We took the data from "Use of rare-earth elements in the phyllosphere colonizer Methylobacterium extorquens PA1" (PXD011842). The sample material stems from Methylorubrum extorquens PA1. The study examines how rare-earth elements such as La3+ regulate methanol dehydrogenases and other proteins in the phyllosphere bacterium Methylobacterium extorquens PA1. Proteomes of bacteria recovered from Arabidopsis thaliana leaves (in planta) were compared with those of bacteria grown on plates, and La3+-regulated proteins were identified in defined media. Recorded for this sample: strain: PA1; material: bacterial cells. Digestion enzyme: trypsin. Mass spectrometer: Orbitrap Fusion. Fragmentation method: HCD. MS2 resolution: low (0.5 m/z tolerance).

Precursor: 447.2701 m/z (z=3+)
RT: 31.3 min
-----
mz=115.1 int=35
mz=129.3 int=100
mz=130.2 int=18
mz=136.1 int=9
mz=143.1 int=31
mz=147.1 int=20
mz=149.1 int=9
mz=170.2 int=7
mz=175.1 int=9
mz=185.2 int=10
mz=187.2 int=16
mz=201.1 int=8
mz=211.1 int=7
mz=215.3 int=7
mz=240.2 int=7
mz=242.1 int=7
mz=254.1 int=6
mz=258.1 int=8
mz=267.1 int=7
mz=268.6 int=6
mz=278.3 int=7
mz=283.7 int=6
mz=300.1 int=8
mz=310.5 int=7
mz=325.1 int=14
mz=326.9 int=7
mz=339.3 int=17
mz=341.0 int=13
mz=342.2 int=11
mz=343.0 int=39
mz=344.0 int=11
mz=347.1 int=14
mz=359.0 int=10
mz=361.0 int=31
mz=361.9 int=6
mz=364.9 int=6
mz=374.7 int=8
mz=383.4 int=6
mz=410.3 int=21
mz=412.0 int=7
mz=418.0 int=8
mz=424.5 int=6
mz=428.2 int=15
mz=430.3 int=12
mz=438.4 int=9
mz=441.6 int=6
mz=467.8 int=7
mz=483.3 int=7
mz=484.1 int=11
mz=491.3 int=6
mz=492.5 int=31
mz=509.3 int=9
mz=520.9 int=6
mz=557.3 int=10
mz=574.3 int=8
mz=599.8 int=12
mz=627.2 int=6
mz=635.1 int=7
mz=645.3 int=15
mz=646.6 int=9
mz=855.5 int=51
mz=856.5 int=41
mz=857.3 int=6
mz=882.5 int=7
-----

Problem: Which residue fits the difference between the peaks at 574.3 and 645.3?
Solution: The two peaks differ by 71.0; this matches alanine (A), residue mass 71.0.

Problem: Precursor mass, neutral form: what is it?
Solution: Neutral mass: 1338.788 Da; formula: (m/z − 1.00728) × 3.

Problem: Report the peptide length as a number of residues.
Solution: 13 amino acid residues.

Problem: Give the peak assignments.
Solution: 147.1 is y1 +K, 347.1 is y3 +AE, 574.3 is y5 +QV, 645.3 is y6 +A, 855.5 is y8 +PI, 492.5 is y9++ +K, 599.8 is y11++ +TL, 635.1 is y12++ +A, 143.1 is b2 +AA, 258.1 is y2-H2O, 557.3 is y5-NH3, 483.3 is y9-H2O++, 374.7 is b8-H2O++, 115.1 is a2, 339.3 is b7-H2O++ or b4-H2O, 428.2 is y8++ or y4-H2O

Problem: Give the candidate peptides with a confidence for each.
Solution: AATLKPIAQVAEK
Estimated probability: 0.99

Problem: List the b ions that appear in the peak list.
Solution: b2.

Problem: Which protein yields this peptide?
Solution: Formate--tetrahydrofolate ligase (fhs, A9VZT0), residues 10 to 22.

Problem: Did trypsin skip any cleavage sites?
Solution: Zero.

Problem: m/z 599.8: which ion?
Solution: The ion y11++ gives the peak at m/z 599.8; it corresponds to the last 11 residues (TLKPIAQVAEK), charge 2+.